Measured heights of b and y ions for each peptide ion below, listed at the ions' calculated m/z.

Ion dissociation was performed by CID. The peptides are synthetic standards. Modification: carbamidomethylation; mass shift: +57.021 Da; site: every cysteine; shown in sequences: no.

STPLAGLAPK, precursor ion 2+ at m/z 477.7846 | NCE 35
189.087 4 = b2
244.166 2 = y2
315.203 2 = y3
383.745 100 = y8++
470.261 2 = b5
485.308 3 = y5
556.345 2 = y6
640.366 1 = b7
711.404 2 = b8
766.482 14 = y8

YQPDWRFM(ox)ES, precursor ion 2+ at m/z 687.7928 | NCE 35
292.129 33 = b2
504.209 1 = b4
529.196 2 = y4
542.232 53 = y8++
606.261 1 = y9++
635.271 7 = b9++
846.389 2 = b6
871.377 7 = y6
993.458 1 = b7
1083.456 100 = y8
1140.493 1 = b8

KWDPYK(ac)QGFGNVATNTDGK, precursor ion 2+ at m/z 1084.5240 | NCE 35
315.182 1 = b2
319.161 1 = y3
420.209 7 = y4
430.208 49 = b3
488.738 2 = y10++
527.261 3 = b4
534.252 19 = y5
596.793 3 = b9++
625.304 4 = b10++
635.299 21 = y6
654.813 2 = y13++
682.325 3 = b11++
690.325 9 = b5
706.337 44 = y7
731.859 5 = b12++
739.865 3 = y14++
767.378 3 = b13++
805.405 9 = y8
817.902 4 = b14++
821.397 4 = y15++
860.430 26 = b6
869.923 49 = y16++
874.923 4 = b15++
919.448 10 = y9
925.447 2 = b16++
927.437 8 = y17++
976.469 31 = y10
982.961 22 = b17++
988.489 29 = b7
1011.471 17 = b18++
1020.477 32 = y18++
1045.510 16 = b8
1123.538 17 = y11
1180.559 49 = y12
1192.579 16 = b9
1249.600 7 = b10
1308.618 17 = y13
1363.643 11 = b11
1462.711 27 = b12
1478.723 15 = y14
1533.749 26 = b13
1634.796 9 = b14
1641.787 4 = y15
1738.839 100 = y16
1748.839 7 = b15
1849.887 4 = b16
1853.866 9 = y17
1964.914 13 = b17

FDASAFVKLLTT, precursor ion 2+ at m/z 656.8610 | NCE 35
221.113 14 = y2
263.103 9 = b2
334.197 9 = y3
411.260 3 = y7++
421.172 6 = b4
433.724 1 = b8++
446.779 2 = y8++
447.281 6 = y4
490.295 4 = y9++
492.209 19 = b5
525.813 6 = y10++
546.808 9 = b10++
575.376 55 = y5
583.327 27 = y11++
597.332 63 = b11++
639.277 67 = b6
674.445 34 = y6
738.346 33 = b7
821.513 69 = y7
866.441 8 = b8
892.550 24 = y8
979.582 29 = y9
1050.619 14 = y10
1092.609 100 = b10
1165.646 1 = y11
1193.656 11 = b11

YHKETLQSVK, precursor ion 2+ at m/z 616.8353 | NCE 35
147.113 2 = y1
246.181 7 = y2
301.130 72 = b2
333.213 6 = y3
338.205 2 = y6++
386.703 4 = b6++
402.727 2 = y7++
429.224 7 = b3
450.732 1 = b7++
461.272 9 = y4
466.774 21 = y8++
494.248 5 = b8++
535.304 39 = y9++
543.783 6 = b9++
558.267 11 = b4
574.356 42 = y5
659.315 3 = b5
675.404 21 = y6
772.399 4 = b6
804.446 38 = y7
900.457 4 = b7
932.541 100 = y8
987.489 5 = b8
1069.600 2 = y9
1086.558 8 = b9

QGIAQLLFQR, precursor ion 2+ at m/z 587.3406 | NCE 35
299.171 22 = b3
303.178 22 = y2
370.208 11 = b4
402.740 7 = y6++
438.259 7 = y7++
450.246 100 = y3
494.801 4 = y8++
498.267 7 = b5
523.311 7 = y9++
563.330 67 = y4
611.351 7 = b6
676.414 63 = y5
724.435 15 = b7
804.473 33 = y6
871.504 7 = b8
875.510 52 = y7
988.594 7 = y8
999.562 7 = b9

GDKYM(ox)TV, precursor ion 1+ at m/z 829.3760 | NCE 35
301.151 17 = b3
366.169 9 = y3
464.214 53 = b4
529.233 20 = y4
611.249 100 = b5
657.328 41 = y5
712.297 85 = b6
772.355 3 = y6

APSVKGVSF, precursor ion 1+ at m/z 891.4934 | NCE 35
355.198 8 = b4
483.293 19 = b5
537.303 22 = y5
540.314 12 = b6
636.372 10 = y6
639.382 100 = b7
723.404 13 = y7
726.414 40 = b8
820.456 4 = y8

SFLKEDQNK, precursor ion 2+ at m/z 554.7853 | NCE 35
235.108 42 = b2
261.156 9 = y2
303.168 6 = b5++
348.192 14 = b3
381.193 16 = y6++
389.214 29 = y3
424.711 2 = b7++
437.735 100 = y7++
476.287 6 = b4
481.733 2 = b8++
504.241 28 = y4
511.269 21 = y8++
605.329 16 = b5
633.284 86 = y5
720.356 59 = b6
761.379 74 = y6
848.415 10 = b7
874.463 48 = y7
962.458 10 = b8

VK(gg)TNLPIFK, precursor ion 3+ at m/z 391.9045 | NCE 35
147.113 1 = y1
252.663 54 = y4++
294.181 3 = y2
309.205 2 = y5++
335.698 39 = b5++
342.214 1 = b2
384.224 2 = b6++
407.265 8 = y3
416.750 3 = y7++
504.318 100 = y4
514.300 1 = b8++
557.304 18 = b4
617.402 1 = y5
670.388 16 = b5

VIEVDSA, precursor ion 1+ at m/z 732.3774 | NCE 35
213.160 7 = b2
292.114 3 = y3
342.202 48 = b3
391.182 15 = y4
441.271 52 = b4
520.225 30 = y5
556.298 100 = b5
633.309 7 = y6
643.330 95 = b6

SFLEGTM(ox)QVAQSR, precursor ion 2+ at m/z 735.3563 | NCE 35
235.108 9 = b2
262.151 27 = y2
348.192 13 = b3
390.210 39 = y3
418.208 2 = y7++
461.247 100 = y4
477.234 18 = b4
497.243 4 = y9++
534.256 3 = b5
560.315 25 = y5
561.764 28 = y10++
618.306 85 = y11++
635.304 6 = b6
688.374 25 = y6
691.840 5 = y12++
782.339 6 = b7
835.409 23 = y7
910.398 11 = b8
936.457 15 = y8
993.478 92 = y9
1009.466 55 = b9
1080.503 28 = b10
1122.521 28 = y10
1208.562 41 = b11
1235.605 5 = y11
1295.594 9 = b12

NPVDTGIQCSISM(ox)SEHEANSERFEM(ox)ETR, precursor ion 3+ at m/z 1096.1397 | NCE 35
311.171 1 = b3
426.198 5 = b4
492.732 4 = y7++
527.246 4 = b5
552.245 3 = y4
557.253 1 = y8++
584.267 4 = b6
600.769 3 = y9++
657.791 1 = y10++
681.287 3 = y5
693.309 9 = y11++
697.352 8 = b7
757.831 8 = y12++
825.410 5 = b8
826.360 19 = y13++
828.356 3 = y6
886.883 3 = b16++
890.881 7 = y14++
934.397 16 = y15++
951.404 4 = b17++
984.457 4 = y7
985.441 4 = b9
986.922 9 = b18++
1007.915 7 = y16++
1043.944 8 = b19++
1051.431 39 = y17++
1072.473 7 = b10
1087.460 8 = b20++
1107.973 3 = y18++
1151.489 26 = y19++
1185.557 3 = b11
1200.531 9 = y9
1231.505 51 = y20++
1272.589 1 = b12
1295.534 54 = y21++
1303.566 3 = b23++
1352.076 11 = y22++
1368.087 5 = b24++
1380.587 51 = y23++
1385.611 3 = y11
1419.624 3 = b13
1431.110 57 = y24++
1488.624 100 = y25++
1506.126 15 = b26++
1506.656 11 = b14
1514.654 1 = y12
1538.158 5 = y26++
1556.650 3 = b27++
1635.699 1 = b15
1651.713 3 = y13
1772.758 1 = b16
1901.800 3 = b17

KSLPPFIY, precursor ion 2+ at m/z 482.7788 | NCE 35
182.081 24 = y1
295.165 7 = y2
329.218 14 = b3
392.242 100 = b7++
426.271 3 = b4
539.286 3 = y4
636.339 23 = y5
670.392 16 = b6
749.423 1 = y6
783.476 55 = b7